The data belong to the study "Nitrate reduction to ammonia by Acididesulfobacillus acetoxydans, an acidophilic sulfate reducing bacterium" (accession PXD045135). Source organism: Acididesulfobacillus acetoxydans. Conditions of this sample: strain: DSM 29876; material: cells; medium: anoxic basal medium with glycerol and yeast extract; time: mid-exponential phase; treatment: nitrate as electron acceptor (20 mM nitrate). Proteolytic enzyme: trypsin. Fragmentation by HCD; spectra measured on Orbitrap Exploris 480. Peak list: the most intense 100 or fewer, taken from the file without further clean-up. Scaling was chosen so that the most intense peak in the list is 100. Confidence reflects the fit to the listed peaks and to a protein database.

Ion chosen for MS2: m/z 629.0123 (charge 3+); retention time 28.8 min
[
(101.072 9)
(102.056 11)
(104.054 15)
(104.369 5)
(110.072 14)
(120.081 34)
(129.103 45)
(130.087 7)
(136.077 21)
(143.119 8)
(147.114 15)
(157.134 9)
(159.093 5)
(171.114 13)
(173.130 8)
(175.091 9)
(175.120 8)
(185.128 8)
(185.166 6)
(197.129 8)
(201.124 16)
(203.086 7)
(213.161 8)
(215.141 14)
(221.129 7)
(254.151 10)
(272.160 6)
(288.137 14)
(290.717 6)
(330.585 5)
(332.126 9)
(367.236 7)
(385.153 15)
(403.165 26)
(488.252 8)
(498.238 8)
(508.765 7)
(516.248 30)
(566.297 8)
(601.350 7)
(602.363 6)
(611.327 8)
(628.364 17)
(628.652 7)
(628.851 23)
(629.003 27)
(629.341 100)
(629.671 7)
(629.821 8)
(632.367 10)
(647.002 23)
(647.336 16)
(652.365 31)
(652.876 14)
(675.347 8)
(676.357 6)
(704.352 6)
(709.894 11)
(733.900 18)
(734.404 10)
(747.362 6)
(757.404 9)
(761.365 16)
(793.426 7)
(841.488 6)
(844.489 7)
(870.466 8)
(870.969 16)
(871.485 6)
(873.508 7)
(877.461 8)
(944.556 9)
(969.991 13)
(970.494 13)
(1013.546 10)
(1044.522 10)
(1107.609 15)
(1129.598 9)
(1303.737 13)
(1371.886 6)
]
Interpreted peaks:
| m/z | ion |
|---|---|
| 147.114 | y1 |
| 632.367 | y5 |
| 873.508 | y7 |
| 944.556 | y8 |
| 1107.609 | y9 |
| 1303.737 | y11 |
| 652.365 | y11 2+ |
| 733.900 | y12 2+ |
| 171.114 | b2 |
| 272.160 | b3 |
| 129.103 | y1-H2O |
| 130.087 | y1-NH3 |
| 877.461 | y15-H2O 2+ |
| 254.151 | b3-H2O |
| 143.119 | a2 |
| 101.072 | immonium Q |
| 102.056 | immonium E |
| 120.081 | immonium F |
| 136.077 | immonium Y |
| 734.404 | y12 2+ 13C |
Matches:
- LGTFYPVYALQEKEVK (confidence 99%)
PTMs: none
Molecular formula: C90H137N19O25
Theoretical neutral mass: 1884.0033 Da
Precursor mass error: +6.2 ppm
Matched intensity: 29%
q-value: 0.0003
Organism: Acididesulfobacillus acetoxydans
Neutral mass: 1884.015 Da
Residues whose order the peaks leave open: L1-G2, P6-V7, L10-Q11, E12-V15